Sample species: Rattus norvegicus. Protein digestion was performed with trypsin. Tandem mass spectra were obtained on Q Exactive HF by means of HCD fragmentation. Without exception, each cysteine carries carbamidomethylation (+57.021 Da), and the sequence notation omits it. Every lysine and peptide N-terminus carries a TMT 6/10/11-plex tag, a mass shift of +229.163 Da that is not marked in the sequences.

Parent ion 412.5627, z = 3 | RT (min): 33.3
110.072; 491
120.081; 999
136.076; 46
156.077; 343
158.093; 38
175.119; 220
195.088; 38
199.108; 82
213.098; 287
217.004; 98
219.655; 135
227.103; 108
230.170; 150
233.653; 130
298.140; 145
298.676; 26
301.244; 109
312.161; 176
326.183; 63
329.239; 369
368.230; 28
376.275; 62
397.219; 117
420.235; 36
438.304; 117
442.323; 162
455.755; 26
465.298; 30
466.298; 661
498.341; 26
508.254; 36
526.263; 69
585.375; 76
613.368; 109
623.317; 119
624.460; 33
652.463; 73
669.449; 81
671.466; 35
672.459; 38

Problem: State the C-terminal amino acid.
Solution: Residue: histidine (H).

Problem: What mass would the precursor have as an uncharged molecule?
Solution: 1234.666 Da [(m/z − 1.00728) × 3].

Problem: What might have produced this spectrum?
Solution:
1. VHFPEALGH	high, 99%

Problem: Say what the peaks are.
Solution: immonium F at 120.08 | b(2) at 466.30 | immonium H at 110.07 | b(1) at 329.24 | y(1) at 156.08 | y(2) at 213.10 | y(6)++ at 312.16 | intact tag at 230.17 | internal PEA at 298.14 | b(2)++ at 233.65 | y(6) at 623.32 | y(4) at 397.22 | a(2) at 438.30 | a(1) at 301.24 | b(3) at 613.37 | internal PE at 227.10 | internal PE-CO at 199.11 | a(3) at 585.38 | y(5) at 526.26 | y(3) at 326.18 | y(2)-H2O at 195.09 | b(5)++ at 420.24 | y(5)-H2O at 508.25 | b(6)++ at 455.76

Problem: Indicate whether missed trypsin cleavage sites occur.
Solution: Zero missed sites.

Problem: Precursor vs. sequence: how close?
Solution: Compared with the calculated m/z (412.5627), the error amounts to +0.1 ppm.

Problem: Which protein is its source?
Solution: Membrane-associated phosphatidylinositol transfer protein 1 (Pitpnm1, Q5U2N3), residues 466 to 474.